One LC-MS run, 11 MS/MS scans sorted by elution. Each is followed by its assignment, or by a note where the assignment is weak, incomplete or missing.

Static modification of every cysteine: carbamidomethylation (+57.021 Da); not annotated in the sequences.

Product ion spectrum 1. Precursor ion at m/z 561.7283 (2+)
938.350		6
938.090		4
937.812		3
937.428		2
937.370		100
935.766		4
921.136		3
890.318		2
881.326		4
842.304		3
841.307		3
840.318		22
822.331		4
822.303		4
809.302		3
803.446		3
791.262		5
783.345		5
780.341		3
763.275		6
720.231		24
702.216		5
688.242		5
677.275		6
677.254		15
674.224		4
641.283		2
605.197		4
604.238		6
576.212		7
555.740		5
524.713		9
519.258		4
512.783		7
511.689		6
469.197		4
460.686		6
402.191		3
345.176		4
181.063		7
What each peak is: y4 at 576.212; y5 +T at 677.254; y6 +Y at 840.318; y7 +P at 937.370; y6-H2O at 822.303; internal PYTY[Phospho] at 605.197; internal PYTY[Phospho]D at 720.231; internal PYTY[Phospho]DA at 791.262
Possible identities:
  GQPYTY[Phospho]DAK: 99%
PTMs: phosphorylation on Y6
Share of listed intensity explained: 57%
Cleavages seen: 4 of 8

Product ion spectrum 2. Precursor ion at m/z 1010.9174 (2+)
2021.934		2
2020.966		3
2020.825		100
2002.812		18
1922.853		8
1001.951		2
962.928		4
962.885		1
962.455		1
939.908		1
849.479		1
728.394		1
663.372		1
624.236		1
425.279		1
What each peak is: y5 at 663.372; y7 +SV at 849.479; p at 2020.825
Possible identities:
  EEQTDTS[Phospho]DGESVTHHIR: 25%
  EEQT[Phospho]DTSDGESVTHHIR: 15%
  EEQTDT[Phospho]SDGESVTHHIR: 10%
  EEQTDTSDGES[Phospho]VTHHIR: 5%

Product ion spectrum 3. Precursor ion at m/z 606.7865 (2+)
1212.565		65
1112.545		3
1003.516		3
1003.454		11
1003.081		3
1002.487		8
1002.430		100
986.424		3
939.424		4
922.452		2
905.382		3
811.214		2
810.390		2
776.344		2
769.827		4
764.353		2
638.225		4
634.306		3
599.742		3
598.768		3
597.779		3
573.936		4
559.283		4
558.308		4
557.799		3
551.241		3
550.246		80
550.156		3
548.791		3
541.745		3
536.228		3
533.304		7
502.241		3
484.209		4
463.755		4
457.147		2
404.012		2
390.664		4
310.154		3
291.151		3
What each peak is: y5 at 533.304; y7 +EY[Phospho] at 905.382; y8 +P at 1002.430; y9++ +P at 550.246; p-H3PO4++ at 557.799; p-H2O++ at 597.779; p at 1212.565; internal PPEY[Phospho]A at 638.225
Possible identities:
  LPPEY[Phospho]ASTVR: 99%
PTMs: phosphorylation on Y5
Share of listed intensity explained: 71%
Cleavages seen: 4 of 9

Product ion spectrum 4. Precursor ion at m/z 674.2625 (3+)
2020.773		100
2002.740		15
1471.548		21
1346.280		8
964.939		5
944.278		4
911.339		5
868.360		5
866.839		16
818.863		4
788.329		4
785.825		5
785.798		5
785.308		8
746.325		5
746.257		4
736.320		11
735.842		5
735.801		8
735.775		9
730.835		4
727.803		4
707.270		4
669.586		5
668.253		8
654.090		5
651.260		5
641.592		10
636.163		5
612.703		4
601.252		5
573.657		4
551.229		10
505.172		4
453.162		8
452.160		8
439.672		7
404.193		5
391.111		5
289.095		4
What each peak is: y11++ at 707.270; y12++ +G at 735.775; y13++ +V at 785.308; y14++ +Y at 866.839; b2 +CQ at 289.095; b3 +Y at 452.160; b4 +V at 551.229; b12++ at 746.257; y7-H3PO4++ at 404.193; y10-H3PO4++ at 601.252; y13-H3PO4++ at 736.320; b13-H2O++ at 785.798; p-H3PO4+++ at 641.592; p-H2O+++ at 668.253; p at 2020.773
Possible identities:
  CQYVGNCSFAHS[Phospho]PEER: 90%
PTMs: phosphorylation on S12
Share of listed intensity explained: 57%
Cleavages seen: 5 of 15

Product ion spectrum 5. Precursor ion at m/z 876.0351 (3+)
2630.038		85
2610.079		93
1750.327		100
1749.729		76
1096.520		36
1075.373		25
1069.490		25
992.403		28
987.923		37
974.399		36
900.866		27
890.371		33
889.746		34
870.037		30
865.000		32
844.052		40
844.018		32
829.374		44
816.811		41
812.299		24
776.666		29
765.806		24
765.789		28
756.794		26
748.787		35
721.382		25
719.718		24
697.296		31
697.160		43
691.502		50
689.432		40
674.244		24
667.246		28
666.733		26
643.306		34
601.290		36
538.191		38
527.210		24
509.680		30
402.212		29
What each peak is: y6 at 674.244; y9++ +PSC at 509.680; y10 +G at 1075.373; y10++ at 538.191; y13++ +GEA at 666.733; y15++ +PT at 765.789; y20++ at 992.403; b7 at 643.306; b9 +GE at 829.374; b12 +PGI at 1096.520; y15-H2O++ at 756.794; y18-H2O++ at 890.371; b6-NH3 at 527.210; p-H2O+++ at 870.037
Possible identities:
  GTEAGQVGEPGIPTGEAGPSCS[Phospho]SASDK: 35%
  GTEAGQVGEPGIPTGEAGPSCSS[Phospho]ASDK: 25%
  GTEAGQVGEPGIPTGEAGPSCSSAS[Phospho]DK: 25%

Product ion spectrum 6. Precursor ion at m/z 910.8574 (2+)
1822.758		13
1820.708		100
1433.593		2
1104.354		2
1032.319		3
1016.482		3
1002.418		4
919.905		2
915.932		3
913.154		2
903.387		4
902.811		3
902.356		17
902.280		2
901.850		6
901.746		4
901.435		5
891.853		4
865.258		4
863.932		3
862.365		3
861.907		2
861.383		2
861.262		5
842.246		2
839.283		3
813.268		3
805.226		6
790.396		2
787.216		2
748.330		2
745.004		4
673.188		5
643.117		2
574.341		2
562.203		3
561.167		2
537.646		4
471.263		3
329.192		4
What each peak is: y3 +PGR at 329.192; y7 at 790.396; y9 +PE at 1016.482; b5 at 805.226; b6 +P at 902.280; b5-H2O at 787.216; p-H2O++ at 901.850; p at 1820.708
Possible identities:
  EY[Phospho]WMDPEGEM[Oxidation]KPGR: 90%
PTMs: phosphorylation on Y2 and oxidation on M10
Share of listed intensity explained: 50%
Cleavages seen: 4 of 13

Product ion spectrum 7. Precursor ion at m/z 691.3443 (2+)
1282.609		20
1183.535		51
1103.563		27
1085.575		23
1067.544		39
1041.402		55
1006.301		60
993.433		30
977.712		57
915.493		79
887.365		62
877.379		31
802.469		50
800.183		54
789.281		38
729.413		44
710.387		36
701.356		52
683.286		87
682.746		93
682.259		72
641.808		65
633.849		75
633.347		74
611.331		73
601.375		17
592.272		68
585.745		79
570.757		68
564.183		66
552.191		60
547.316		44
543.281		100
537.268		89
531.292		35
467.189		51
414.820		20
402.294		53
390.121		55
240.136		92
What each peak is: y5 at 601.375; y8 +GEQ at 915.493; y10 +TS[Phospho] at 1183.535; y10++ at 592.272; y11 +V at 1282.609; y11++ at 641.808; b4 at 467.189; y10-H3PO4 at 1085.575; y10-H3PO4++ at 543.281
Possible identities:
  VVTS[Phospho]GEQEAILR: 75%
  VVT[Phospho]SGEQEAILR: 10%

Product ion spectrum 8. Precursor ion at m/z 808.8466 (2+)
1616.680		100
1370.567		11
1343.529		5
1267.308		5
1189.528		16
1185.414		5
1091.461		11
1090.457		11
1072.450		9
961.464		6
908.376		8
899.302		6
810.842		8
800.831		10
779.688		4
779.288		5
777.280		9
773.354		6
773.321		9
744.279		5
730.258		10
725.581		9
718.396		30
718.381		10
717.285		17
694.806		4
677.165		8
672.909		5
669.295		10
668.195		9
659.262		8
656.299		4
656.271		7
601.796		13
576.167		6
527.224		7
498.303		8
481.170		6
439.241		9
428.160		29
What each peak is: y4 at 498.303; y6 +GY at 718.396; y8 +EY[Phospho] at 1090.457; y9 +V at 1189.528; y11++ +IY[Phospho] at 773.321; b3 +AIY[Phospho] at 428.160; b4 +V at 527.224; b5 +E at 656.271; b6 +Y[Phospho] at 899.302; y8-H2O at 1072.450; p at 1616.680; y8 isotope at 1091.461
Possible identities:
  AIY[Phospho]VEY[Phospho]GYHITK: 98%
PTMs: phosphorylation on Y3 and phosphorylation on Y6
Share of listed intensity explained: 53%
Cleavages seen: 6 of 11

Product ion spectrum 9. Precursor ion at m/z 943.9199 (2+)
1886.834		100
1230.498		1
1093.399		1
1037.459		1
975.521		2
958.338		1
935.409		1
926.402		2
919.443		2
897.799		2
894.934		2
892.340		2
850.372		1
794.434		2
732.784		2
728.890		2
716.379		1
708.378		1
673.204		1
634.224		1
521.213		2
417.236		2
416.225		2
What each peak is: y4 at 416.225; y7 +HLQ at 794.434; y8 +Y[Phospho] at 1037.459; b7 at 850.372; b8 +Y[Phospho] at 1093.399; p-H3PO4++ at 894.934; p-NH3++ at 935.409; p at 1886.834
Possible identities:
  YLDEDTIY[Phospho]HLQPSGR: 60%

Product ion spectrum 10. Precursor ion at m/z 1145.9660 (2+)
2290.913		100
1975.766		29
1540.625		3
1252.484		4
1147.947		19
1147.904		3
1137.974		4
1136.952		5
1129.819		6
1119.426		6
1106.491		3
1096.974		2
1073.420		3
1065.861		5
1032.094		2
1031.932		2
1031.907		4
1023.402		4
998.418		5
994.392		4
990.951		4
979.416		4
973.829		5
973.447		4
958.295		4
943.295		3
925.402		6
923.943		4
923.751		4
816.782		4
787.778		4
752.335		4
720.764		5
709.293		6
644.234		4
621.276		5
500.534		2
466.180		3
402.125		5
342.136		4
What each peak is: y5 at 621.276; y9 at 1106.491; y16 at 1975.766; y17++ +S at 1031.907; y17-NH3++ at 1023.402; p-H3PO4++ at 1096.974; p-H2O++ at 1136.952; p at 2290.913
Possible identities:
  VESPGTY[Phospho]QQDPWAMTDEEK: 50%
  VESPGT[Phospho]YQQDPWAMTDEEK: 5%

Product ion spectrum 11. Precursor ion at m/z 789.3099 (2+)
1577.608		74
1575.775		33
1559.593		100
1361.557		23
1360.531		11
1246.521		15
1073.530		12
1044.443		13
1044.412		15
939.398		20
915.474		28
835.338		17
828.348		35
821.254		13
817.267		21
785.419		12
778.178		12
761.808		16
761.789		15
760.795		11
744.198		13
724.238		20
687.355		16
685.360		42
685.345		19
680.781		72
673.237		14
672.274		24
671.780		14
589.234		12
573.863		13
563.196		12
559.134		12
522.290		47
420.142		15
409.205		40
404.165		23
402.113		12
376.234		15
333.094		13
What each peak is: y3 +FDK at 409.205; y4 +L at 522.290; y5 +Y at 685.360; y7 +MV at 915.474; y10 +DS[Phospho]Y at 1360.531; y10++ at 680.781; y11++ +C at 760.795; y10-H2O++ at 671.780; y10-NH3++ at 672.274; b4-H3PO4 at 402.113; p at 1577.608
Possible identities:
  GCDS[Phospho]YMVYLFDK: 85%
  GCDSY[Phospho]MVYLFDK: 15%
PTMs: phosphorylation on S4
Share of listed intensity explained: 40%
Cleavages seen: 6 of 11

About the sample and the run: In terms of species, the sample is from Homo sapiens. Conditions of this sample: strain: HEK293T; material: cell lysate; extract: TiO2 phosphopeptide enrichment. The protease used was trypsin.